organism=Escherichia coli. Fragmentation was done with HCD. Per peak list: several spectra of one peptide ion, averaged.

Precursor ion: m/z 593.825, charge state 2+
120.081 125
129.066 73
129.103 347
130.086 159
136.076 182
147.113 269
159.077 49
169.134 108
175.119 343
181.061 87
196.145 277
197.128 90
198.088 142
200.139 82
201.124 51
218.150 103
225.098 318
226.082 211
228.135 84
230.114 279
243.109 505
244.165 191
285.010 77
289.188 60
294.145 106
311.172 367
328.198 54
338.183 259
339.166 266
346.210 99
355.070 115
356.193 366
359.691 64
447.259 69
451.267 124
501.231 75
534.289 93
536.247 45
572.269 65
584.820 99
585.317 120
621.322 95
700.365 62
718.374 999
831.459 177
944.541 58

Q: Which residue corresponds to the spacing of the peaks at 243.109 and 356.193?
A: gap=113.084; residue=leucine or isoleucine (L/I); residue mass=113.084

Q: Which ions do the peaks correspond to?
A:
m/z 147.113: y1 +K
m/z 218.150: y2 +A
m/z 289.188: y3 +A
m/z 346.210: y4 +G
m/z 447.259: y5 +T
m/z 534.289: y6 +S
m/z 621.322: y7 +S
m/z 718.374: y8 +P
m/z 359.691: y8^2
m/z 831.459: y9 +I
m/z 944.541: y10 +I
m/z 243.109: b2 +QN
m/z 356.193: b3 +I
m/z 129.103: y1-H2O
m/z 130.086: y1-NH3
m/z 200.139: y2-H2O
m/z 201.124: y2-NH3
m/z 700.365: y8-H2O
m/z 225.098: b2-H2O
m/z 226.082: b2-NH3
m/z 338.183: b3-H2O
m/z 339.166: b3-NH3
m/z 451.267: b4-H2O
m/z 328.198: a3
m/z 584.820: parent-H2O^2
m/z 585.317: parent-NH3^2
m/z 129.066: int(GA)
m/z 159.077: int(TG)
m/z 228.135: int(NI)
m/z 230.114: int(TGA)
m/z 501.231: int(PSSTGA)

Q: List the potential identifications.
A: QNIIPSSTGAAK [very high]

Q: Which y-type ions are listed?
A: y1, y2, y3, y4, y5, y6, y7, y8, y9 and y10.

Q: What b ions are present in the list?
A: b2 and b3.

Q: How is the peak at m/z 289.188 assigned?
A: m/z 289.188 is assigned as y3, that is, the last 3 residues (AAK), charge 1+.